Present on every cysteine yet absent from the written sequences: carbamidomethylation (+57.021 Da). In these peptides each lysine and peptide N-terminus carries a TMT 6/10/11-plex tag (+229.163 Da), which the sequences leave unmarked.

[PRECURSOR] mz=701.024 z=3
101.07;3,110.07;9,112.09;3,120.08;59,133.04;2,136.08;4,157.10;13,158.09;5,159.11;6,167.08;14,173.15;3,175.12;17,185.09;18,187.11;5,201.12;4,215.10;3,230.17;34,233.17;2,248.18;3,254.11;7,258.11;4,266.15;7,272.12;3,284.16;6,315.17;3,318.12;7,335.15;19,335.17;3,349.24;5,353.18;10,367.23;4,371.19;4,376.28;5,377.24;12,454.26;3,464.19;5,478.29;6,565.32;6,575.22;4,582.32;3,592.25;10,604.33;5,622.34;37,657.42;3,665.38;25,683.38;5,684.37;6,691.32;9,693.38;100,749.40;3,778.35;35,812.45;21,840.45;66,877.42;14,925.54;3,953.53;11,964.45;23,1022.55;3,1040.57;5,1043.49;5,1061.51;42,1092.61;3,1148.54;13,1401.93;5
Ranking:
1. FTSGAFLSPSVSVQECR [confident]
Elemental formula: C89[13C]4H146N23[15N]O29S; Theoretical neutral mass: 2100.0513 Da; Explained intensity: 89%; Cleavages seen: 16 of 16; Protein match: Nuclear pore complex protein Nup98-Nup96 (NUP98, P52948); Location: 1053-1069; Order taken from the database: none
Ion assignments:
101.07;3 Q immonium,110.07;9 unassigned,112.09;3 R-NH3 immonium,120.08;59 F immonium,133.04;2 C(cam) immonium,136.08;4 unassigned,157.10;13 int. SP-CO,158.09;5 y1-NH3,159.11;6 int. SV-CO,167.08;14 int. SP-H2O,173.15;3 unassigned,175.12;17 y1,185.09;18 int. SP,187.11;5 int. SV,201.12;4 int. LS,215.10;3 unassigned,230.17;34 cleaved tag,233.17;2 unassigned,248.18;3 unassigned,254.11;7 int. SPS-H2O,258.11;4 int. QE,266.15;7 unassigned,272.12;3 int. SPS,284.16;6 unassigned,315.17;3 int. SVQ,318.12;7 y2-NH3,335.15;19 y2,335.17;3 unassigned,349.24;5 a1,353.18;10 unassigned,367.23;4 unassigned,371.19;4 int. SPSV,376.28;5 unassigned,377.24;12 b1,454.26;3 unassigned,464.19;5 y3,478.29;6 b2,565.32;6 b3,575.22;4 y4-NH3,582.32;3 unassigned,592.25;10 y4,604.33;5 b4-H2O,622.34;37 b4,657.42;3 unassigned,665.38;25 a5,683.38;5 unassigned,684.37;6 unassigned,691.32;9 y5,693.38;100 b5,749.40;3 unassigned,778.35;35 y6,812.45;21 a6,840.45;66 b6,877.42;14 y7,925.54;3 a7,953.53;11 b7,964.45;23 y8,1022.55;3 b8-H2O,1040.57;5 b8,1043.49;5 y9-H2O,1061.51;42 y9,1092.61;3 unassigned,1148.54;13 y10,1401.93;5 unassigned

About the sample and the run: The sample is from Homo sapiens. Sample details: strain: iPSC line with NKX2-1 GFP and SFTPC tdTomato reporters; material: iPSC-derived alveolar epithelial type 2 cells; genotype: doxycycline-inducible KRAS G12D in AAVS1; extract: whole proteome; tmt mix: doxycycline vs vehicle. The sample was digested using trypsin. Source instrument: Q Exactive HF-X. Processing: isotope clusters collapsed and converted to charge 1; other peaks left as measured.